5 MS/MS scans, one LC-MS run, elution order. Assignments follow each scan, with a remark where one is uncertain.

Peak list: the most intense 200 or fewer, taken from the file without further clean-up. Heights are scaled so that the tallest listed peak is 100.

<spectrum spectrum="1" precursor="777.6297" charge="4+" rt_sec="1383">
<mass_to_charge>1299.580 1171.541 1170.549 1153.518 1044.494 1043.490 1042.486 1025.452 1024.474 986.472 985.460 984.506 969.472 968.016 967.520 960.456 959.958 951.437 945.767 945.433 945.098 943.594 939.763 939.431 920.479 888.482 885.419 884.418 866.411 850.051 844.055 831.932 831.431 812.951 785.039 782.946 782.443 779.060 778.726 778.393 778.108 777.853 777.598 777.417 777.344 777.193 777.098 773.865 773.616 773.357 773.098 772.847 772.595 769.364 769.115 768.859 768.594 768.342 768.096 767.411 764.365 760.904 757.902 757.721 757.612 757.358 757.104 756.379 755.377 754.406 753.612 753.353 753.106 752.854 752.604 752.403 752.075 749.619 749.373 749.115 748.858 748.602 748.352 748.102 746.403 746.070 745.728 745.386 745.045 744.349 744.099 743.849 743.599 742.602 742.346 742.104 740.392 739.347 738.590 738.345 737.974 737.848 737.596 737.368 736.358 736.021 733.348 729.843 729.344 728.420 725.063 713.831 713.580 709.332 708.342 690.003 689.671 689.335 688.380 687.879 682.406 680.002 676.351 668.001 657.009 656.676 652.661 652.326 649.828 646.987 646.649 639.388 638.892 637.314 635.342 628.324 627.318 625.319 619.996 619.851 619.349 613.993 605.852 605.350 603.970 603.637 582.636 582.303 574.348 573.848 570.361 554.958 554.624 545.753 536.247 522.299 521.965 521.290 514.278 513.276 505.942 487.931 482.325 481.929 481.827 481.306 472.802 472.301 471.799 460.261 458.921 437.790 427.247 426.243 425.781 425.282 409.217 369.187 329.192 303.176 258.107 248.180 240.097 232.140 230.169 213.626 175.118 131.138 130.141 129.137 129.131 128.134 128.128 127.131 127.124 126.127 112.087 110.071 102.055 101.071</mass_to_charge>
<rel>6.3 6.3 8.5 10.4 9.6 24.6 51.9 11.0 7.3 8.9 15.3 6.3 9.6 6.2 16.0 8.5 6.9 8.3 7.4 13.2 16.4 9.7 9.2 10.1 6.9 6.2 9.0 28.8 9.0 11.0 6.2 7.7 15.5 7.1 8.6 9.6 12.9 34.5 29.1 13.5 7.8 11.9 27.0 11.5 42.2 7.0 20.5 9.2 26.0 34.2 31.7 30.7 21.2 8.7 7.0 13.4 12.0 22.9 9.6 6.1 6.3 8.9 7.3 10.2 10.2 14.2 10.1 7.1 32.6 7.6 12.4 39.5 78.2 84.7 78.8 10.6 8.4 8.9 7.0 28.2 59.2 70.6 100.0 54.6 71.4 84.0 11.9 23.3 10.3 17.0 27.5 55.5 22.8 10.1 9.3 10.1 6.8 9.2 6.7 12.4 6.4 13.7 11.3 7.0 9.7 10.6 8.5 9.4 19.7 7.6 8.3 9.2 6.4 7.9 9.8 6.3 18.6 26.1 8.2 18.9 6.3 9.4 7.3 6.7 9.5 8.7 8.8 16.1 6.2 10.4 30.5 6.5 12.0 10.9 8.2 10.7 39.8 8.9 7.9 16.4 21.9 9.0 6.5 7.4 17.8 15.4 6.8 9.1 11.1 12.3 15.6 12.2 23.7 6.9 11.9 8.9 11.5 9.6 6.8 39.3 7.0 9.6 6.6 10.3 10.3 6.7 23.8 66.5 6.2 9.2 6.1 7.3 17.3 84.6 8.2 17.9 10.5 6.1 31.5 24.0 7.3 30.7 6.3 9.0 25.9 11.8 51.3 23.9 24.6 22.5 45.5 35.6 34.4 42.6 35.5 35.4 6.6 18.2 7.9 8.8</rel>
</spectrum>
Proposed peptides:
1. [TMT6plex]-SLSK[TMT6plex]S[Phospho]PVHSAEM[Oxidation]EQGTEQNSPPGR (prob. 0.50)
2. [TMT6plex]-S[Phospho]LSK[TMT6plex]SPVHSAEM[Oxidation]EQGTEQNSPPGR (prob. 0.40)
3. [TMT6plex]-SLS[Phospho]K[TMT6plex]SPVHSAEM[Oxidation]EQGTEQNSPPGR (prob. 0.10)
Identified fragments (first sequence):
101.071	immonium Q
102.055	immonium E
110.071	immonium H
112.087	immonium R-NH3
126.127	tag reporter
127.124	tag reporter
127.131	tag reporter
128.128	tag reporter
128.134	tag reporter
129.131	tag reporter
129.137	tag reporter
130.141	tag reporter
131.138	tag reporter
175.118	y1
213.626	y4^2
230.169	tag ion
232.140	y2
329.192	y3
369.187	y7-H2O^2
409.217	y4-NH3
426.243	y4
427.247	y4 isotope
437.790	b4^2
458.921	b8^3
472.301	b5-H3PO4^2
472.802	b5-H3PO4^2 isotope
487.931	b9^3
513.276	y5
514.278	y5 isotope
521.290	b5^2
554.624	b11^3
554.958	b11^3 isotope
570.361	b7-H3PO4^2
603.637	b12^3
603.970	b12^3 isotope
619.349	b7^2
619.851	b7^2 isotope
627.318	y6
628.324	y6 isotope
638.892	b8-H3PO4^2
639.388	b8-H3PO4^2 isotope
646.649	b13^3
646.987	b13^3 isotope
682.406	b9-H3PO4^2
687.879	b8^2
688.380	b8^2 isotope
689.335	b14^3
689.671	b14^3 isotope
690.003	b14^3 2nd isotope
708.342	b15^3
755.377	y7
756.379	y7 isotope
757.902	b10-H2O^2
782.443	b11-H3PO4^2
782.946	b11-H3PO4^2 isotope
785.039	b17^3
831.431	b11^2
831.932	b11^2 isotope
866.411	y8-H2O
884.418	y8
885.419	y8 isotope
920.479	b13-H3PO4^2
943.594	b5-H3PO4
969.472	b13^2
984.506	b14-H3PO4^2
985.460	y9
1024.474	y10-H2O
1025.452	y10-NH3
1042.486	y10
1043.490	y10 isotope
1044.494	y10 2nd isotope
1153.518	y11-NH3
1170.549	y11
1299.580	y12

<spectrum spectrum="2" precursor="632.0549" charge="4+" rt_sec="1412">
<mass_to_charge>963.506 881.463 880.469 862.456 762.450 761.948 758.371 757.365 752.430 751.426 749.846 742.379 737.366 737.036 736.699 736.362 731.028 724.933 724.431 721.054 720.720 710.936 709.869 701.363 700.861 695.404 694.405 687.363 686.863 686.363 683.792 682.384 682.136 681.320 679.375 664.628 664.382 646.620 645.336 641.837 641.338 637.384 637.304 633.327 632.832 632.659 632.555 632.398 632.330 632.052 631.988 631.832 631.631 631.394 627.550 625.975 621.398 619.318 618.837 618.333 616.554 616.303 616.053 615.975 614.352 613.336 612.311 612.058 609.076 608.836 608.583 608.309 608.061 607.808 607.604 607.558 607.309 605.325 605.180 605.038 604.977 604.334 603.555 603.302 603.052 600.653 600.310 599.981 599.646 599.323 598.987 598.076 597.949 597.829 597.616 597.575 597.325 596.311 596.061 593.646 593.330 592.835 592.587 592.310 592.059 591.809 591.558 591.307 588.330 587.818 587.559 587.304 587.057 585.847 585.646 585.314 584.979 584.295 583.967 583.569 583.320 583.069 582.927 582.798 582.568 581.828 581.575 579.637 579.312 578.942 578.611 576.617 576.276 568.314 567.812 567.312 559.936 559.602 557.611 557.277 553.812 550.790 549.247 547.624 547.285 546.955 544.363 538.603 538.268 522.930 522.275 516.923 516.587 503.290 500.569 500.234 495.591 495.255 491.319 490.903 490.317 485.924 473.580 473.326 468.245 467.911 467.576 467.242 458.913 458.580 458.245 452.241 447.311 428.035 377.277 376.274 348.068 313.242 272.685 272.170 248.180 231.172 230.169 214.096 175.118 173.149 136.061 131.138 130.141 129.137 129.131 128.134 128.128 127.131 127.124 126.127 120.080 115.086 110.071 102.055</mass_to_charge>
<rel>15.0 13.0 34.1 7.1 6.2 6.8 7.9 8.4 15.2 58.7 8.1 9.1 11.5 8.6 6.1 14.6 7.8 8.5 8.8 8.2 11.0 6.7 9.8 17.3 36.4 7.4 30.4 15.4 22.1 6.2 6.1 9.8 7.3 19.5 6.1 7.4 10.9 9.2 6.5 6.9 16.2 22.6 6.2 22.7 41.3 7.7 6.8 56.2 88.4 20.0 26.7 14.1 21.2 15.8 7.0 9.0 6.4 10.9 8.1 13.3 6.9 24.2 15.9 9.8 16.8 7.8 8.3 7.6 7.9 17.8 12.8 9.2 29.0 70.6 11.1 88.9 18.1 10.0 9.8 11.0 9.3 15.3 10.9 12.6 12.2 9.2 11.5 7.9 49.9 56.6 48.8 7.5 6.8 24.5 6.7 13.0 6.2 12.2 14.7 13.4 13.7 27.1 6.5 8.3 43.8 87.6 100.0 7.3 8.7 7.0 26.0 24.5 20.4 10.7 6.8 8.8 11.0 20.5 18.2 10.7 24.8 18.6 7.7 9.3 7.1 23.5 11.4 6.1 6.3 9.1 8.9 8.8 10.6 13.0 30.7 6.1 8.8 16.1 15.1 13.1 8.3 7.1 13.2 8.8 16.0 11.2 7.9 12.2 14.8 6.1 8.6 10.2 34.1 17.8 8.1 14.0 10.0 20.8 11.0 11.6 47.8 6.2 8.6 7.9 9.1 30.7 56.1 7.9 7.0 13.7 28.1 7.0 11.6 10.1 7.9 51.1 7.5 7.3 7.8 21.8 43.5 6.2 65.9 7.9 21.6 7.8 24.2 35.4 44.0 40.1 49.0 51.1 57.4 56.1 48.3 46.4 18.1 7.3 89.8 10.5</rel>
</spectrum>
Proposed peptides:
1. [TMT6plex]-GK[TMT6plex]EYS[Phospho]EEHM[Oxidation]EGGFNK[TMT6plex] (prob. 0.99)
Chemical formula: C98[13C]12H169N23[15N]3O37PS | Intensity explained: 37%
Identified fragments:
102.055	immonium E
110.071	immonium H
120.080	immonium F
126.127	tag reporter
127.124	tag reporter
127.131	tag reporter
128.128	tag reporter
128.134	tag reporter
129.131	tag reporter
129.137	tag reporter
130.141	tag reporter
131.138	tag reporter
230.169	tag ion
231.172	tag ion isotope
376.274	y1
377.277	y1 isotope
490.317	y2
491.319	y2 isotope
500.234	b8^3
500.569	b8^3 isotope
503.290	b5-H3PO4^2
549.247	b9^3
567.812	b6-H3PO4^2
568.314	b6-H3PO4^2 isotope
607.558	precursor-H3PO4^4
607.808	precursor-H3PO4^4 isotope
608.061	precursor-H3PO4^4 2nd isotope
608.309	precursor-H3PO4^4 3rd isotope
616.053	precursor-CH4SO^4
616.303	precursor-CH4SO^4 isotope
616.554	precursor-CH4SO^4 2nd isotope
627.550	precursor-H2O^4
632.052	precursor^4
637.384	y3
681.320	b7^2
694.405	y4
695.404	y4 isotope
700.861	b8-H3PO4^2
701.363	b8-H3PO4^2 isotope
749.846	b8^2
751.426	y5
752.430	y5 isotope
862.456	y6-H2O
880.469	y6
963.506	y7-CH4SO

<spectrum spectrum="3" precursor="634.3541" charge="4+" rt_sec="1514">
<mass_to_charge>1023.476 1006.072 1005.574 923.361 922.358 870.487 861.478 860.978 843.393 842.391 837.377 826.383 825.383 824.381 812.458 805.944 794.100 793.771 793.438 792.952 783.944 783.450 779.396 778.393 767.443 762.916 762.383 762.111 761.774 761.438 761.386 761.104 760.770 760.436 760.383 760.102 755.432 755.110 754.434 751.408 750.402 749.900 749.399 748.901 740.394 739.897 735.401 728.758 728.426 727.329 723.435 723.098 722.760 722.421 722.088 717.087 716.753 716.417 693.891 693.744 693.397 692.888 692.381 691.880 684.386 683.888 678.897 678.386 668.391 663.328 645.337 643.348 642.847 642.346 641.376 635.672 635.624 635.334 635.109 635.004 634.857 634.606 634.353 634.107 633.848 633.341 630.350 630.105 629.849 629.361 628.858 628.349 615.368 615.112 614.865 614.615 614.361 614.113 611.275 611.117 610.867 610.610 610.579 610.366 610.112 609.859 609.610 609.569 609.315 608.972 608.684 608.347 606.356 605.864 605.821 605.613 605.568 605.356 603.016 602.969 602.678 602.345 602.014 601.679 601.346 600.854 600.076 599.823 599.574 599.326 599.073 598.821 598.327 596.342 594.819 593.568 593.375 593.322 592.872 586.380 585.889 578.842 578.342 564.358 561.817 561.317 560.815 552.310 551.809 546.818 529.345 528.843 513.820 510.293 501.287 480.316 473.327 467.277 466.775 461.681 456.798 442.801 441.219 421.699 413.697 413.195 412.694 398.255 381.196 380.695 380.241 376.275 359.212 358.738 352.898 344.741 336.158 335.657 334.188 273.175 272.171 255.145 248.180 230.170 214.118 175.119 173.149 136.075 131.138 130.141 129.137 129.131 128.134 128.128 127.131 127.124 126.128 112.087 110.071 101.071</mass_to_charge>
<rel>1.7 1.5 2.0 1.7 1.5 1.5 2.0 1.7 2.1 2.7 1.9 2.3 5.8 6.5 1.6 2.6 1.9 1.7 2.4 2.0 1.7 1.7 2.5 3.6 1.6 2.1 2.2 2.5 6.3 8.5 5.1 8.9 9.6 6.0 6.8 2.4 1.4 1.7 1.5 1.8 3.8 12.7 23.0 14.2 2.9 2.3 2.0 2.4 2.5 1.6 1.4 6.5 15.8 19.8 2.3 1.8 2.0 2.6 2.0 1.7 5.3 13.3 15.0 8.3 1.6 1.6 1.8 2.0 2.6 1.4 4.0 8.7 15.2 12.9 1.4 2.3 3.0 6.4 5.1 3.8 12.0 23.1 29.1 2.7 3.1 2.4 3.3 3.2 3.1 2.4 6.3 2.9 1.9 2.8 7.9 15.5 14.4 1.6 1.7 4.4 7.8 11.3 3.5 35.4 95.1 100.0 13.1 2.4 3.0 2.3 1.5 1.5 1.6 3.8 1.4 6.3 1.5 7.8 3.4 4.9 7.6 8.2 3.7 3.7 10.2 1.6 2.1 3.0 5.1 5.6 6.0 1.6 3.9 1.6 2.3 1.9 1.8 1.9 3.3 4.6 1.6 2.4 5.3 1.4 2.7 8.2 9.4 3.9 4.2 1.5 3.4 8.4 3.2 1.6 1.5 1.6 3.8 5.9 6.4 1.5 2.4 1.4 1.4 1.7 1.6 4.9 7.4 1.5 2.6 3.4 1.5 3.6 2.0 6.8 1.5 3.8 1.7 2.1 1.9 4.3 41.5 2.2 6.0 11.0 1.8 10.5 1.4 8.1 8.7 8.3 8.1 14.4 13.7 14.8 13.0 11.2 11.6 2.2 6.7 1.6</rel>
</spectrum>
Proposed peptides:
1. [TMT6plex]-EK[TMT6plex]PVNETQLSGPK[TMT6plex]S[Phospho]PR (prob. 0.98)
Chemical formula: C99[13C]12H188N26[15N]3O35P | Intensity explained: 43% | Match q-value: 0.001
Identified fragments:
101.071	immonium Q
112.087	immonium R-NH3
126.128	tag reporter
127.124	tag reporter
127.131	tag reporter
128.128	tag reporter
128.134	tag reporter
129.131	tag reporter
129.137	tag reporter
130.141	tag reporter
131.138	tag reporter
175.119	y1
230.170	tag ion
255.145	y2-NH3
272.171	y2
273.175	y2 isotope
358.738	b2^2
359.212	b1
398.255	b3-H2O^2
456.798	b4^2
513.820	b5^2
578.342	b6^2
578.842	b6^2 isotope
609.859	precursor-H3PO4^4
610.112	precursor-H3PO4^4 isotope
610.366	precursor-H3PO4^4 2nd isotope
629.849	precursor-H2O^4
630.105	precursor-H2O^4 isotope
630.350	precursor-H2O^4 2nd isotope
634.353	precursor^4
634.606	precursor^4 isotope
634.857	precursor^4 2nd isotope
635.109	precursor^4 3rd isotope
641.376	y10-H3PO4^2
683.888	b8-H2O^2
684.386	b8-NH3^2
762.916	y12-H3PO4^2
792.952	b10^2
812.458	b11-H2O^2
860.978	b12-H2O^2
861.478	b12-NH3^2

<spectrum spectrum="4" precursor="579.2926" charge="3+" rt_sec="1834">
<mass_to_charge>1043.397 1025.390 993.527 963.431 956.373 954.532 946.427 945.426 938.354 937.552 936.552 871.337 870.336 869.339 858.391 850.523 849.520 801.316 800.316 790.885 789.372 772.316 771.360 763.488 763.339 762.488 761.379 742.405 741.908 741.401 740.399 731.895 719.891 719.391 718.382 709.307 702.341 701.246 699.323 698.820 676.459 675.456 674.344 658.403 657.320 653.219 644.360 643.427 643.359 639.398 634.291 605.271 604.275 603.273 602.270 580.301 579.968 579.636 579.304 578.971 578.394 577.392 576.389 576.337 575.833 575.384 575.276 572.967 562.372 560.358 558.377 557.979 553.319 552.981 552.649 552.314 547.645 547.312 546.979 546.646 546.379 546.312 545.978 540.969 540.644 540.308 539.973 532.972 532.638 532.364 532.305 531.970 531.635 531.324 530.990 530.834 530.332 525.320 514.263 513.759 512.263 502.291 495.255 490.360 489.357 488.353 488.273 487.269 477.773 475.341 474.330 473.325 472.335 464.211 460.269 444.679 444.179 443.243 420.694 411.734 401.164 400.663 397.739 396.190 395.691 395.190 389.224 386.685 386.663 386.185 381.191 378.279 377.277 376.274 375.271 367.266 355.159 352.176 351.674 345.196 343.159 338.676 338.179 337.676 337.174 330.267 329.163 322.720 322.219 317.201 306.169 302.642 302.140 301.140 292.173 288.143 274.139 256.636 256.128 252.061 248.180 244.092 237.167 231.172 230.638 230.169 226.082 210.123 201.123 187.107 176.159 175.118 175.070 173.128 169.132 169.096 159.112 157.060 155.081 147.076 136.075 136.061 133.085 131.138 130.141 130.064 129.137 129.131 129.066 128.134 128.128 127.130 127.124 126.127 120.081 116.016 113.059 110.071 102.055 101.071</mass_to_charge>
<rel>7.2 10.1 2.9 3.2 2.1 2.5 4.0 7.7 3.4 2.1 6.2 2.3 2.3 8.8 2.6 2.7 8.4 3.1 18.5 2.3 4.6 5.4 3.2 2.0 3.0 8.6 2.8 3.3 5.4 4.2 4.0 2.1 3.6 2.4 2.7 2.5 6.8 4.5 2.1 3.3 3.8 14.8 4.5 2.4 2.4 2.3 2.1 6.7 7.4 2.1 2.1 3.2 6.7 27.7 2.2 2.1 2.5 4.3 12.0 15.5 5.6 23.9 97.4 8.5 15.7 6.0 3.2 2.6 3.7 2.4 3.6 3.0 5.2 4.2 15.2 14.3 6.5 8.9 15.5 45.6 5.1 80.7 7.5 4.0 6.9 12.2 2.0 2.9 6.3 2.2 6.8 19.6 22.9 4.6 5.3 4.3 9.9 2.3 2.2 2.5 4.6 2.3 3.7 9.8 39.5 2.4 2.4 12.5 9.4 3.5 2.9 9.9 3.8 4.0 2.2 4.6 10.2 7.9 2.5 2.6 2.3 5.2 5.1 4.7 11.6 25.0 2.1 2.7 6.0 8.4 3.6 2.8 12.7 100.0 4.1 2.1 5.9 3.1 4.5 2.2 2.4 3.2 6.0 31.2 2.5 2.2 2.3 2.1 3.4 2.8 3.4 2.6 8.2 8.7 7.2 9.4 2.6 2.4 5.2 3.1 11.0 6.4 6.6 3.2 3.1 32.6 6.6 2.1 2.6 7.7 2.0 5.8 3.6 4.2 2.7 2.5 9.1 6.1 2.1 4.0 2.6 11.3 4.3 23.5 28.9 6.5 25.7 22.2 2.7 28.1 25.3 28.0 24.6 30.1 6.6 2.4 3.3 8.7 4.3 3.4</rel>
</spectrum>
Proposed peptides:
1. [TMT6plex]-SGS[Phospho]C[Carbamidomethyl]VSSSVSLK[TMT6plex] (prob. 0.95)
Chemical formula: C63[13C]8H125N16[15N]2O27PS | Intensity explained: 44% | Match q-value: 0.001
Identified fragments:
126.127	tag reporter
127.124	tag reporter
127.130	tag reporter
128.128	tag reporter
128.134	tag reporter
129.131	tag reporter
129.137	tag reporter
130.141	tag reporter
131.138	tag reporter
230.169	tag ion
231.172	tag ion isotope
256.128	int VSS-H2O
274.139	int VSS
317.201	b1
376.274	y1
377.277	y1 isotope
378.279	y1 2nd isotope
443.243	b3-H3PO4
460.269	y7-NH3^2
472.335	y2-NH3
489.357	y2
490.360	y2 isotope
558.377	y3-H2O
576.389	y3
577.392	y3 isotope
578.394	y3 2nd isotope
603.273	b4-H3PO4
604.275	b4-H3PO4 isotope
675.456	y4
676.459	y4 isotope
701.246	b4
702.341	b5-H3PO4
762.488	y5
763.488	y5 isotope
789.372	b6-H3PO4
800.316	b5
801.316	b5 isotope
849.520	y6
850.523	y6 isotope
869.339	b6-H2O
870.336	b6-H2O isotope
871.337	b6-H2O 2nd isotope
936.552	y7
937.552	y7 isotope
956.373	b7-H2O
963.431	b8-H3PO4
1043.397	b8-H2O

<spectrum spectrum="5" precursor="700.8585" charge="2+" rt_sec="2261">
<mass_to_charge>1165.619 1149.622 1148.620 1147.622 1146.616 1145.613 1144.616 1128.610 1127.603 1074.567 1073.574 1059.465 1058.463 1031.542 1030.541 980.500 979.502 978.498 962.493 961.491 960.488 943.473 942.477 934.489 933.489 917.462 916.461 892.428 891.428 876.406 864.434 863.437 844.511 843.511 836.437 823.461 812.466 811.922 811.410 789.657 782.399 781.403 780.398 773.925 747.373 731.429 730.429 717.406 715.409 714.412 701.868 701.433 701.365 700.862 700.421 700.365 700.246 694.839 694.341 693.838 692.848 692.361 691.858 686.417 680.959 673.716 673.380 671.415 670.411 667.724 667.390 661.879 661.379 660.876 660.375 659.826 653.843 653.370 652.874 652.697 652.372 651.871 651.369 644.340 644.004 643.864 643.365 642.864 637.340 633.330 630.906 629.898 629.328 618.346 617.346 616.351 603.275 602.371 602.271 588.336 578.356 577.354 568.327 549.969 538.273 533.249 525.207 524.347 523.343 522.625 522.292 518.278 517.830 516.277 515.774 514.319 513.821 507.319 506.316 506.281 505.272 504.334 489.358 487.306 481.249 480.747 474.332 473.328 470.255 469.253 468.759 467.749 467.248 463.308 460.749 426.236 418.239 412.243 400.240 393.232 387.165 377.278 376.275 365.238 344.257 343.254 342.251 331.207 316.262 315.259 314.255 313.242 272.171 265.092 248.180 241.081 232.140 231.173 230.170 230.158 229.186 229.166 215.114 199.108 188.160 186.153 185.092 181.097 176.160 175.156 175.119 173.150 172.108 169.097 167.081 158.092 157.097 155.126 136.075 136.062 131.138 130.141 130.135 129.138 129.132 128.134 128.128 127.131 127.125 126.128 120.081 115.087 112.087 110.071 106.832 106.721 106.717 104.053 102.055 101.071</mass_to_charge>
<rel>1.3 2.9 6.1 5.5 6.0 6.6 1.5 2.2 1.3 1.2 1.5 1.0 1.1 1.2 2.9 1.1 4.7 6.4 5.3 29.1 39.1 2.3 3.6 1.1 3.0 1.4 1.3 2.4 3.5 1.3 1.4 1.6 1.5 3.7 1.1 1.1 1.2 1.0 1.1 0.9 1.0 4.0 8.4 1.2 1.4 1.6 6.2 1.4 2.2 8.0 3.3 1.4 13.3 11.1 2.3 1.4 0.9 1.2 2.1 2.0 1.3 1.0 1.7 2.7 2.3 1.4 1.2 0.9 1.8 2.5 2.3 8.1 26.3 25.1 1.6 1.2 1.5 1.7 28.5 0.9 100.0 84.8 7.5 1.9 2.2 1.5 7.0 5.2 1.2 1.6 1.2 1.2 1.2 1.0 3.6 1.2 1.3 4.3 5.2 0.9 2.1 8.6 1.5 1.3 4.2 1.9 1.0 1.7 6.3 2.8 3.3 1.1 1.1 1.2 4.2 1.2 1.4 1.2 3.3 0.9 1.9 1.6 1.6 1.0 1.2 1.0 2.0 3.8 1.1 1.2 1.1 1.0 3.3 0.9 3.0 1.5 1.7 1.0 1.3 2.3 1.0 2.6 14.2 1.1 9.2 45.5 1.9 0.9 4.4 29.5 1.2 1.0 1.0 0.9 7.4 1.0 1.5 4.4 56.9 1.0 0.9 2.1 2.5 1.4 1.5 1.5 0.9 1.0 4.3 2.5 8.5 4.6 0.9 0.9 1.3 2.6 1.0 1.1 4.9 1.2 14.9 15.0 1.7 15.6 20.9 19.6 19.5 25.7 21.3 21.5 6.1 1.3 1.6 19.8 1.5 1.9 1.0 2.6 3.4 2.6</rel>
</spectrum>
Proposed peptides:
1. [TMT6plex]-IPT[Phospho]FQSSVGR (prob. 0.99)
Chemical formula: C56[13C]4H99N15[15N]O20P | Intensity explained: 63% | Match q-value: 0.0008
Identified fragments:
101.071	immonium Q
112.087	immonium R-NH3
120.081	immonium F
126.128	tag reporter
127.125	tag reporter
127.131	tag reporter
128.128	tag reporter
128.134	tag reporter
129.132	tag reporter
129.138	tag reporter
130.135	tag reporter
130.141	tag reporter
131.138	tag reporter
158.092	y1-NH3
175.119	y1
215.114	y2-NH3
230.170	tag ion
231.173	tag ion isotope
232.140	y2
315.259	a1
316.262	a1 isotope
331.207	y3
343.254	b1
344.257	b1 isotope
418.239	y4
480.747	y9-H3PO4^2
481.249	y9-H3PO4^2 isotope
505.272	y5
523.343	b3-H3PO4
524.347	b3-H3PO4 isotope
633.330	y6
651.871	precursor-H3PO4^2
652.372	precursor-H3PO4^2 isotope
652.874	precursor-H3PO4^2 2nd isotope
653.370	precursor-H3PO4^2 3rd isotope
670.411	b4-H3PO4
671.415	b4-H3PO4 isotope
691.858	precursor-H2O^2
692.361	precursor-H2O^2 isotope
700.862	precursor^2
701.365	precursor^2 isotope
701.868	precursor^2 2nd isotope
780.398	y7
781.403	y7 isotope
782.399	y7 2nd isotope
863.437	y8-H3PO4
864.434	y8-H3PO4 isotope
960.488	y9-H3PO4
961.491	y9-H3PO4 isotope
962.493	y9-H3PO4 2nd isotope
1058.463	y9
1059.465	y9 isotope

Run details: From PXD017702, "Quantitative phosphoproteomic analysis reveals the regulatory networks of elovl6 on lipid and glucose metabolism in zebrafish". Species: Danio rerio. The sample: material: liver; extract: IMAC phosphopeptide enrichment; tmt mix: wild type and elovl6 knockout livers. The enzyme used for digestion was trypsin. MS instrument: Q Exactive Plus | fragmentation: HCD.